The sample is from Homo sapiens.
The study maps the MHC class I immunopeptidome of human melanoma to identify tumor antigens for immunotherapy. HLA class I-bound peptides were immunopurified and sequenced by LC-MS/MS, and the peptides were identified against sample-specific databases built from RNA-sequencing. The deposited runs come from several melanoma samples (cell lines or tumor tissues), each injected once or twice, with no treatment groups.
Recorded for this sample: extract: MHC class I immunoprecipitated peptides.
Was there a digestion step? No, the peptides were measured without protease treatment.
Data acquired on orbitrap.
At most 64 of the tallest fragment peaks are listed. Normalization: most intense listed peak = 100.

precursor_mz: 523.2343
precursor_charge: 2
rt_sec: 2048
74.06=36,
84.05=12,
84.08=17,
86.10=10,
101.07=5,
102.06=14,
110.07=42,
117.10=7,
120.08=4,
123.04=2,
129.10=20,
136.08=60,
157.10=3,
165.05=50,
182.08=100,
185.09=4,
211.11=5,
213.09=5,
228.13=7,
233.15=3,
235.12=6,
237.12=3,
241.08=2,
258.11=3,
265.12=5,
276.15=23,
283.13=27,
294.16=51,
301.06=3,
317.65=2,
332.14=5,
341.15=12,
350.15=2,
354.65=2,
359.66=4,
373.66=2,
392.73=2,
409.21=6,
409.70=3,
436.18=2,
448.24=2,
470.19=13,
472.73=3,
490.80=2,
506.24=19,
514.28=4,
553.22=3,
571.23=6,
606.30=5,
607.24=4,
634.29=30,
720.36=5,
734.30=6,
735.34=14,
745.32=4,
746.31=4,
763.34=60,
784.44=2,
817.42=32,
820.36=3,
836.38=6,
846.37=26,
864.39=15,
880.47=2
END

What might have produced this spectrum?
GVHPDQETY
Match probability: 0.99

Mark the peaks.
imm(T) 74.06
imm(E-H2O) 84.05
imm(Q) 101.07
imm(E) 102.06
imm(H) 110.07
a2 129.10
imm(Y) 136.08
b2 157.10
y1 182.08
int PD-CO 185.09
int PD 213.09
int HP 235.12
int QE 258.11
y2-H2O 265.12
b3-H2O 276.15
y2 283.13
b3 294.16
b6 2+ 317.65
int PDQ 341.15
int HPD 350.15
b7-NH3 2+ 373.66
y7-H2O 2+ 436.18
int PDQE 470.19
b5 506.24
int PDQET 571.23
a6 606.30
b6 634.29
y6-H2O 734.30
a7 735.34
b7-H2O 745.32
b7-NH3 746.31
b7 763.34
b8-H2O 846.37
b8 864.39